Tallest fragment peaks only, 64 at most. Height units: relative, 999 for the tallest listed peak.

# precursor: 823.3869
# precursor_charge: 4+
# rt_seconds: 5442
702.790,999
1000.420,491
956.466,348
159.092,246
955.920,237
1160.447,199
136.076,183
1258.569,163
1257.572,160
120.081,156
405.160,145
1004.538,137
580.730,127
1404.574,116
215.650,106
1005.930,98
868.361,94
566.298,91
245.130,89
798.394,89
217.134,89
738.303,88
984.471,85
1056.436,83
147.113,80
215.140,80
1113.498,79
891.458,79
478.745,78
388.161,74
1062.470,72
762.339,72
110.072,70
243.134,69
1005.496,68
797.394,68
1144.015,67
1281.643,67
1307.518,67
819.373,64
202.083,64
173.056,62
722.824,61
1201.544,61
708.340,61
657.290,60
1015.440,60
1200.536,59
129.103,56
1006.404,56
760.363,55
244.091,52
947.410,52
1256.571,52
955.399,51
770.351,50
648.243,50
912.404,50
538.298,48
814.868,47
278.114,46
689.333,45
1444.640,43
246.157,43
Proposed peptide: LDSLHPDLIYNVSWNHNGSLFC[Carbamidomethyl]SAC[Carbamidomethyl]KDK
Chance of being right: 90%
Elemental formula: C144H216N40O45S2 | Calculated mass: 3289.5285 Da | Explained intensity: 32% | Backbone bonds with an ion: 13 of 27 | From protein: Coronin-1B (Coro1b, Q9WUM3) | Protein positions: 171-198 | Protein's organism: Mus musculus | Neutral mass: 3289.518 Da | Order not fixed by the main ion series: L1-H5, P6-L8, H16-L20, S23-D27
Interpreted peaks:
imm H	110.072
imm F	120.081
y1-18	129.103
imm Y	136.076
y1	147.113
imm W	159.092
internal SWN	388.161
a5	538.298
b5	566.298
y6	708.340
b7-18	760.363
y13(2+)	762.339
y14(2+)	819.373
y7	868.361
b8	891.458
y15(2+)	912.404
y16-17(2+)	947.410
y16(2+)	955.920
b9	1004.538
y8	1015.440
y18(2+)	1062.470
y19(2+)	1144.015
y20(2+)	1200.536
b11	1281.643
Probable second peptide in the scan: DGAPFC[Carbamidomethyl]PEC[Carbamidomethyl]YFER, 2+, precursor 824.33. Ions: b2 173.056, b3 244.091, b6 648.243, y7 1000.420, y8 1160.447, y9 1307.518, y10 1404.574

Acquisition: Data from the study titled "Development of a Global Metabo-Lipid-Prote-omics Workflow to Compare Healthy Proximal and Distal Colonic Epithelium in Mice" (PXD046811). The material is from Mus musculus. Experimental condition: genotype: wild type; health: healthy. Protease: trypsin. Spectra from Q Exactive HF-X, fragmentation method HCD.